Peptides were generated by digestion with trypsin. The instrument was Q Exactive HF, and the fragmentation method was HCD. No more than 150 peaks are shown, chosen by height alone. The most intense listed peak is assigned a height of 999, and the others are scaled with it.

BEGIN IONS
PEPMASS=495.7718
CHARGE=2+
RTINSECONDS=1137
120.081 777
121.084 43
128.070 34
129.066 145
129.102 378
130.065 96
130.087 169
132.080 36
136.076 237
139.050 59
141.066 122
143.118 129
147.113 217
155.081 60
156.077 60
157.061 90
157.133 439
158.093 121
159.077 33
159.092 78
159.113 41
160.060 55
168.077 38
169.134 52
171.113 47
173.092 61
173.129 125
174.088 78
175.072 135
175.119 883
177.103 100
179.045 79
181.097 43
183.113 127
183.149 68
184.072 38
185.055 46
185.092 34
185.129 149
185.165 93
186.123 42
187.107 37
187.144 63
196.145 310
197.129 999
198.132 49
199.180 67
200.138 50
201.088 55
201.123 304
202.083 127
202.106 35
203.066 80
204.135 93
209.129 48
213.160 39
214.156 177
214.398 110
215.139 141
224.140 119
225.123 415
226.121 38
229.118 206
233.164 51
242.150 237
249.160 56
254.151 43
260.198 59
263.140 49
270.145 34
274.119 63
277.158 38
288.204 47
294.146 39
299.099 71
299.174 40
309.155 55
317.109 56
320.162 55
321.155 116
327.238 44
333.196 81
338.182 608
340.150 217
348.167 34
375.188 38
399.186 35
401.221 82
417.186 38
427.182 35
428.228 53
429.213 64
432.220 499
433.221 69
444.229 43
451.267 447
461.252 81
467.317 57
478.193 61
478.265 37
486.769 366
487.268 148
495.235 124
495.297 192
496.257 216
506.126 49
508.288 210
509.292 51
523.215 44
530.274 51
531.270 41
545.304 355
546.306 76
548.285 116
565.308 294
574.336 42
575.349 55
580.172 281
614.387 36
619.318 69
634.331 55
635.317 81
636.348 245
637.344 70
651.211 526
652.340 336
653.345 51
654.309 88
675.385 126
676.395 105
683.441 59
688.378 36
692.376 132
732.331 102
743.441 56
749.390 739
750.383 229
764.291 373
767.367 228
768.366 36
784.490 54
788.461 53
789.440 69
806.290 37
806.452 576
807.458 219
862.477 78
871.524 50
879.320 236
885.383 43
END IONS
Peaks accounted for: 175.119 (y1+), 432.220 (y4+), 545.304 (y5+), 692.376 (y6+), 749.390 (y7+), 862.477 (y8+), 242.150 (b2+), 299.174 (b3+), 158.093 (y1-NH3+), 224.140 (b2-H2O+), 225.123 (b2-NH3+), 428.228 (b4-H2O+), 429.213 (b4-NH3+), 214.156 (a2+), 486.769 (precursor-H2O++), 120.081 (immonium F), 121.084 (immonium F iso1), 433.221 (y4+ iso1), 487.268 (precursor-H2O++ iso1), 546.306 (y5+ iso1)
Candidate sequences:
  QLGFLGAER - 0.99
PTMs: none; Molecular formula: C44H71N13O13; Precursor mass error: -0.4 ppm; Bonds covered: 6 of 8; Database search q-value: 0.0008; Precursor neutral mass: 989.529 Da